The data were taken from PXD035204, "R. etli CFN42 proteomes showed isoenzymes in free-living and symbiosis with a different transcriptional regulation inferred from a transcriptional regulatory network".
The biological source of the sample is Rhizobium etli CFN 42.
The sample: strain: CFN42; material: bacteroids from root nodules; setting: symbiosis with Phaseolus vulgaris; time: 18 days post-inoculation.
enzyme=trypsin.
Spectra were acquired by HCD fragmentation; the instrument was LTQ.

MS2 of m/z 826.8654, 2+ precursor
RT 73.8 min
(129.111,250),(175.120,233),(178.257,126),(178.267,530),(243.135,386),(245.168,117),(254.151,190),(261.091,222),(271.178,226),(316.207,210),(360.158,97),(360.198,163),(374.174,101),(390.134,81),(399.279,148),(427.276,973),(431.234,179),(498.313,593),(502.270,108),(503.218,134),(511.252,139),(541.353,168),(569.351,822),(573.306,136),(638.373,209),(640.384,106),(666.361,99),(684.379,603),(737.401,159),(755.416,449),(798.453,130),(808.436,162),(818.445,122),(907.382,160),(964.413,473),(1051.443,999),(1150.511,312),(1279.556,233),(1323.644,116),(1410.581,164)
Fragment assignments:
mz,ion
175.120,y_1
243.135,b_2
360.158,int(MEV)
374.174,b_3
390.134,int(EME)
503.218,b_4
907.382,y_8
964.413,y_9
1051.443,y_10
1150.511,y_11
1279.556,y_12
1410.581,y_13
Leading candidate: IEMEVSGGC[+57.0215]QC[+57.0215]GAVR
Conf.: 99%
PTMs: carbamidomethylation on C9 and carbamidomethylation on C11
Molecular formula: C64H109N21O24S3
Monoisotopic mass: 1651.7116 Da
Precursor mass error: +2.8 ppm
Bond coverage: 7 of 14
Source protein: Hypothetical conserved protein (RHE_PE00047, Q2K040)
Taxon: Rhizobium etli
Precursor neutral mass: 1651.716 Da